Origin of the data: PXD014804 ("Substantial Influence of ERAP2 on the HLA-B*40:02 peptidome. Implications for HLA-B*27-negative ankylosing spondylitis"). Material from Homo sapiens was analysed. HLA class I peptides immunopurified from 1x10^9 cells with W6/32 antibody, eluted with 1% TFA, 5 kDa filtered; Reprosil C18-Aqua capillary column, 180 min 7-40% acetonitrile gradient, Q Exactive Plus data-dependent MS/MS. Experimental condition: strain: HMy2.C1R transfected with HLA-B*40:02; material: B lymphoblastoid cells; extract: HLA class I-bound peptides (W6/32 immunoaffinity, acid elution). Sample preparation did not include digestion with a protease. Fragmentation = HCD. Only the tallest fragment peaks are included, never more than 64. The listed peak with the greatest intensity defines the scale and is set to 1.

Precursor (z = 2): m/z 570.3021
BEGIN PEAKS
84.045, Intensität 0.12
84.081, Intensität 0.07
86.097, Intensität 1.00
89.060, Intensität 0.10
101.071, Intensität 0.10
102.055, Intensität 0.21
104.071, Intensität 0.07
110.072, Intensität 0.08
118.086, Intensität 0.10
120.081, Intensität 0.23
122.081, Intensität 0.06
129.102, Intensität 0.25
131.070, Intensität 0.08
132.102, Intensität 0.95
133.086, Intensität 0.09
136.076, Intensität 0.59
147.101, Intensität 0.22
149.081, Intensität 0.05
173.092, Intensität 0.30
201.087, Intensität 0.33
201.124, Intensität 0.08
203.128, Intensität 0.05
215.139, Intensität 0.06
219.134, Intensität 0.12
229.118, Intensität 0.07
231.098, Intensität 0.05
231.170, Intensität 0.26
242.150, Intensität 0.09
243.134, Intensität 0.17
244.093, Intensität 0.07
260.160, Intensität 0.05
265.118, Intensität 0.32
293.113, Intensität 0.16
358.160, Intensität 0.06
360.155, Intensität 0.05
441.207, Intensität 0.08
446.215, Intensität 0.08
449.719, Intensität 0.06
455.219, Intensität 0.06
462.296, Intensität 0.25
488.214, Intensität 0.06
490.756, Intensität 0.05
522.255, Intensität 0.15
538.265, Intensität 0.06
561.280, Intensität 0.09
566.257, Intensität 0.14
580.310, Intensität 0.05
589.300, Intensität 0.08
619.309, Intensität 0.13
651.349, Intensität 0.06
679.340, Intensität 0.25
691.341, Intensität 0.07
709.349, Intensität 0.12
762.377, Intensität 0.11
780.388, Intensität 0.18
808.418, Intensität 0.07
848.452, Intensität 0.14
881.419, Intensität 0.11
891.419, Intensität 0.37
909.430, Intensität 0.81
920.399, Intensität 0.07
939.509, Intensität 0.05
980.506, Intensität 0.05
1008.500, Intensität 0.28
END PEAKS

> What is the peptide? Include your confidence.
AEVEHLTEVL - 0.99

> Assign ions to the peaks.
imm E-H2O (84.045) | imm L/I (86.097) | imm E (102.055) | imm H (110.072) | y1+ (132.102) | a2+ (173.092) | b2+ (201.087) | internal EV-CO (201.124) | internal LT (215.139) | internal EV (229.118) | internal TE (231.098) | y2+ (231.170) | internal EVE (358.160) | b8-H2O++ (446.215) | b8++ (455.219) | a5+ (538.265) | b5+ (566.257) | a6+ (651.349) | b6+ (679.340) | b7-H2O+ (762.377) | b7+ (780.388) | b8-H2O+ (891.419) | b8+ (909.430) | y8+ (939.509) | a9+ (980.506) | b9+ (1008.500)